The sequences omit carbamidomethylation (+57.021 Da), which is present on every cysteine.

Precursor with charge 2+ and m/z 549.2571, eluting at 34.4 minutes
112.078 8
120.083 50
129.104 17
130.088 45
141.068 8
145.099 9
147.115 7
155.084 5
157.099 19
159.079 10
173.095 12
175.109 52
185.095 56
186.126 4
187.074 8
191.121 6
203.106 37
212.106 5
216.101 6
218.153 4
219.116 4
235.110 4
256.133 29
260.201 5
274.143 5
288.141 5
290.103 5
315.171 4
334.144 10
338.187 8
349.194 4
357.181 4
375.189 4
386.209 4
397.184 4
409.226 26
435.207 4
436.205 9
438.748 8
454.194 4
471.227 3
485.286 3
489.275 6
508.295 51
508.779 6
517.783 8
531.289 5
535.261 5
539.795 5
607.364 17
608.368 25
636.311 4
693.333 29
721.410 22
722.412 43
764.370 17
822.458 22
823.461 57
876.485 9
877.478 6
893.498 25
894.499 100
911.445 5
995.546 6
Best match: ADFAGTGEMAK
Certainty: 0.99
Could also be: none found
Modifications: none
Formula: C46H72N12O17S
Calculated monoisotopic mass: 1096.4859 Da
Bond coverage: 8 of 10
Annotation:
112.078 8 ?
120.083 50 F immonium
129.104 17 y(1)-H2O
130.088 45 y(1)-NH3
141.068 8 ?
145.099 9 ?
147.115 7 y(1)
155.084 5 ?
157.099 19 ?
159.079 10 a(2)
173.095 12 ?
175.109 52 ?
185.095 56 ?
186.126 4 ?
187.074 8 b(2)
191.121 6 ?
203.106 37 ?
212.106 5 ?
216.101 6 ?
218.153 4 y(2)
219.116 4 ?
235.110 4 ?
256.133 29 ?
260.201 5 ?
274.143 5 ?
288.141 5 ?
290.103 5 ?
315.171 4 ?
334.144 10 b(3)
338.187 8 ?
349.194 4 y(3)
357.181 4 ?
375.189 4 ?
386.209 4 ?
397.184 4 ?
409.226 26 ?
435.207 4 ?
436.205 9 ?
438.748 8 ?
454.194 4 ?
471.227 3 ?
485.286 3 ?
489.275 6 ?
508.295 51 ?
508.779 6 ?
517.783 8 ?
531.289 5 ?
535.261 5 y(5)
539.795 5 ?
607.364 17 ?
608.368 25 ?
636.311 4 y(6)
693.333 29 y(7)
721.410 22 ?
722.412 43 ?
764.370 17 y(8)
822.458 22 ?
823.461 57 ?
876.485 9 ?
877.478 6 ?
893.498 25 ?
894.499 100 ?
911.445 5 y(9)
995.546 6 ?
Apparently also in the isolation window: TTATNVVAYR, 2+, precursor 548.30. Ions: 203.106 (b(2)) | 274.143 (b(3)) | 338.187 (y(2)) | 409.226 (y(3)) | 508.295 (y(4)) | 607.364 (y(5)) | 721.410 (y(6)) | 822.458 (y(7)) | 893.498 (y(8))

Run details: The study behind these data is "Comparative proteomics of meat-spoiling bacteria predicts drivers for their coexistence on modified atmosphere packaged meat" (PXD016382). Recorded for this sample: material: bacterial cells; medium: meat simulation medium; time: exponential growth phase. Proteolysis was carried out with trypsin. Instrument: Q Exactive HF-X (fragmentation by HCD).